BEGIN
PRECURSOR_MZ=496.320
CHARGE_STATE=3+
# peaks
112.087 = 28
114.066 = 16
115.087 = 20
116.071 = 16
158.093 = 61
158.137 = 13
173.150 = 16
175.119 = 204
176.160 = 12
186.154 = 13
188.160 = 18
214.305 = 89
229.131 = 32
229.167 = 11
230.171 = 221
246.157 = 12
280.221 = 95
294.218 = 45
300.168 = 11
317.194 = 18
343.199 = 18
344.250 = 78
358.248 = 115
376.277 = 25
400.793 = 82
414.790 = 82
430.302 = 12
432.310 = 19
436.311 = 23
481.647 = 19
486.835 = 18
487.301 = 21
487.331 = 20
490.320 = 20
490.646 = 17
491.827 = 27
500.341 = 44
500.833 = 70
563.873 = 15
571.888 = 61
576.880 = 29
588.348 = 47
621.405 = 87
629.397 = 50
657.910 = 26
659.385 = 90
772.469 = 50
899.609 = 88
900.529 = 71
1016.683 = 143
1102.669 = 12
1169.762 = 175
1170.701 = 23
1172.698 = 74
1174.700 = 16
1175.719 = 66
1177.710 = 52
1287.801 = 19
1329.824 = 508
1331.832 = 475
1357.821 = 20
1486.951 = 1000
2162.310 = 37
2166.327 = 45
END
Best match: [TMT6plex]-K[TMT6plex]QLATK[Acetyl]AAR
Est. probability: 0.90
Modified residues: a TMT 6/10/11-plex tag on the N-terminus, a TMT 6/10/11-plex tag on K1 and acetylation on K6
Elemental formula: C60[13C]8H121N17[15N]2O17
Calculated monoisotopic mass: 1485.9397 Da
Cleavages seen: 8 of 8
Measured neutral mass: 1485.938 Da
Stretches of unproven order: none
Marked peaks:
imm. R-NH3	112.087
y1-NH3	158.093
y1	175.119
y2-NH3	229.131
intact tag	230.171
y2	246.157
b1²⁺	294.218
y3-NH3	300.168
y3	317.194
internal ATK[Acetyl]	343.199
b2²⁺	358.248
b3²⁺	414.790
y4	487.301
prec-H2O³⁺	490.320
prec-NH3³⁺	490.646
b5-H2O²⁺	491.827
b5²⁺	500.833
b6-H2O²⁺	576.880
y5	588.348
b7²⁺	621.405
y6	659.385
y7	772.469
b4	899.609
y8	900.529
prec	1486.951

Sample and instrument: The sample was obtained from Homo sapiens. Experimental condition: strain: iPSC line with NKX2-1 GFP and SFTPC tdTomato reporters; material: iPSC-derived alveolar epithelial type 2 cells; genotype: doxycycline-inducible KRAS G12D in AAVS1; extract: whole proteome; tmt mix: doxycycline vs vehicle. Proteins were proteolysed with trypsin. The peptides were measured on Q Exactive HF-X. Multiply charged fragments may be listed at their singly charged m/z, since the data were charge-deconvoluted.